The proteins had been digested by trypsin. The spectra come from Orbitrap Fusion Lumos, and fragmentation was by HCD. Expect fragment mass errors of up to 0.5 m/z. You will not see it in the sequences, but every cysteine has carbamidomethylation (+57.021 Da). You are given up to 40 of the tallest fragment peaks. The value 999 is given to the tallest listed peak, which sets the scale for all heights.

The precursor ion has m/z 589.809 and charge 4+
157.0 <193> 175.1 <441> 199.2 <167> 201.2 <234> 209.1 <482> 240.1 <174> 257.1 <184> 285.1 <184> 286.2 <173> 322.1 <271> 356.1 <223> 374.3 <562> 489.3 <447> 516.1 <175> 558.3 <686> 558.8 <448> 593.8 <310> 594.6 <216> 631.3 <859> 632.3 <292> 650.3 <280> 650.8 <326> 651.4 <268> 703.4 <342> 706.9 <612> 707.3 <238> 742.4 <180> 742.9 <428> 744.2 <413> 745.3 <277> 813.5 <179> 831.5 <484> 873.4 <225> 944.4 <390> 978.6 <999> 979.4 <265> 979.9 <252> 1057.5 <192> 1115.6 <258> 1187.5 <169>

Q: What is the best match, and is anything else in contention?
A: KEEEDLEALIAHFQTLDAKR
Certainty: almost certain

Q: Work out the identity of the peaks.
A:
mz,ion
175.1,y1
374.3,y3
489.3,y4
703.4,y6
831.5,y7
978.6,y8
1115.6,y9
558.3,y9(2+)
593.8,y10(2+)
650.8,y11(2+)
706.9,y12(2+)
742.9,y13(2+)
516.1,b4
631.3,b5
744.2,b6
873.4,b7
944.4,b8
1057.5,b9
813.5,y7-H2O
240.1,b2-H2O
632.3,b5 13C
979.4,y8 13C